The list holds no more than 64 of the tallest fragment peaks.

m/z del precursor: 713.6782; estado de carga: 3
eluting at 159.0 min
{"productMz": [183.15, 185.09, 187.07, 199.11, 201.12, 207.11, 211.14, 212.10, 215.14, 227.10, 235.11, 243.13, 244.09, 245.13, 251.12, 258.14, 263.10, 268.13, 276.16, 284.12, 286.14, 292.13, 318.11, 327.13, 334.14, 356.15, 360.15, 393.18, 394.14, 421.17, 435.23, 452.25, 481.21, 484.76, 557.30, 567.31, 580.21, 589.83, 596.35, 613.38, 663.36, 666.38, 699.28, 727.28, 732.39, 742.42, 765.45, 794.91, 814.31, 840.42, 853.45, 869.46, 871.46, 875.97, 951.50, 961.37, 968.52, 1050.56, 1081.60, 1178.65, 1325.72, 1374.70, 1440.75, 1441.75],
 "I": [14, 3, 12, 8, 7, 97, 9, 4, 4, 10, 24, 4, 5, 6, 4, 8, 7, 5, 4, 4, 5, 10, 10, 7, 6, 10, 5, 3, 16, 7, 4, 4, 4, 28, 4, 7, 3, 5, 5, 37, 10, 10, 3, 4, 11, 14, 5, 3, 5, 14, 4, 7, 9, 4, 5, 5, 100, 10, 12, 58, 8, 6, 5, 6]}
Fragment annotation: 613.38 -> y5, 742.42 -> y6, 871.46 -> y7, 968.52 -> y8, 484.76 -> y8++, 1081.60 -> y9, 1178.65 -> y10, 589.83 -> y10++, 1325.72 -> y11, 663.36 -> y11++, 1440.75 -> y12, 235.11 -> b2, 292.13 -> b3, 421.17 -> b4, 699.28 -> b6, 814.31 -> b7, 961.37 -> b8, 596.35 -> y5-NH3, 853.45 -> y7-H2O, 207.11 -> a2, 393.18 -> a4, 183.15 -> PL-CO internal, 187.07 -> GE internal, 199.11 -> PE-CO internal, 211.14 -> PL internal, 212.10 -> PN internal, 227.10 -> PE internal, 245.13 -> FP internal, 263.10 -> FD internal, 318.11 -> GEM internal, 334.14 -> FGE internal, 356.15 -> PEE internal, 360.15 -> DFP internal, 394.14 -> MFD internal, 1441.75 -> y12 13C
Best match: SFGEMFDFPLPEEPNVRK 0.99
Formula: C98H143N23O29S; Theoretical neutral mass: 2138.0143 Da; Explained intensity: 78%; Backbone bonds with an ion: 11 of 17; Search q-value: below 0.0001; From protein: Serine protease (CT1447, Q8KCH4); Residues: 104-121; Residues the ladder does not order: S1-F2, M5-F6, P14-K18

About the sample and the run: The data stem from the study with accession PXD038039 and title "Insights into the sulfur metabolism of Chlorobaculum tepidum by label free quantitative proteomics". The sample originates from Chlorobaculum tepidum TLS. Digestion: trypsin. The data were collected using HCD fragmentation.